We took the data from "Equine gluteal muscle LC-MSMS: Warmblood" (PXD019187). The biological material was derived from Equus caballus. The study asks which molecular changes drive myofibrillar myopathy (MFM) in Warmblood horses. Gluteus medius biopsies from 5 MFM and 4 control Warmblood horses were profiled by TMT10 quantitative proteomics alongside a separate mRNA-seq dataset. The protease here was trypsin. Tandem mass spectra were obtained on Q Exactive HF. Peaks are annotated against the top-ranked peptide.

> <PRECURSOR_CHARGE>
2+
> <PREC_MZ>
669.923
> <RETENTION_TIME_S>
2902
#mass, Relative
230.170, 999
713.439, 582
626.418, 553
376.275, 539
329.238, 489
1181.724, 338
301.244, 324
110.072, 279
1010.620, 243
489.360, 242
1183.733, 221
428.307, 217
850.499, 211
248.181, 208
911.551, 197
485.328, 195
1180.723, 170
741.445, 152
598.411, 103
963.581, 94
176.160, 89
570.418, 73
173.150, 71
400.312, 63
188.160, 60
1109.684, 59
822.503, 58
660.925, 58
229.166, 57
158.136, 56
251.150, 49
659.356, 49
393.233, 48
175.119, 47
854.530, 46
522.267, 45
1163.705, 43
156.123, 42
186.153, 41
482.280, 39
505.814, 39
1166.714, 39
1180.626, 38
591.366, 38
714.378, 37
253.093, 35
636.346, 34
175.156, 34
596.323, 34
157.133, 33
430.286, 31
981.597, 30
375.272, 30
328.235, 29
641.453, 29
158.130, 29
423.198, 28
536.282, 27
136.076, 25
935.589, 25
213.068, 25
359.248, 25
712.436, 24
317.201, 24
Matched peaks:
imm(H) 110.072
cleaved tag 230.170
int. HI 251.150
int. DH 253.093
a1 301.244
b1 329.238
y1-17 359.248
y1 376.275
a2 400.312
int. GIDH 423.198
b2 428.307
b3 485.328
y2 489.360
y7(2+) 505.814
a4 570.418
b4 598.411
y3 626.418
precursor-18(2+) 660.925
b5 713.439
y4 741.445
a6 822.503
b6 850.499
y5 854.530
y6 911.551
a7 935.589
b7 963.581
y7 1010.620
What it could be:
* (+229.16)-VVGIDHIK(+229.16), very strong, 99%
Modified residues: a TMT 6/10/11-plex tag on the N-terminus and a TMT 6/10/11-plex tag on K8
Theoretical neutral mass: 1337.8437 Da
Backbone bonds with an ion: 7 of 7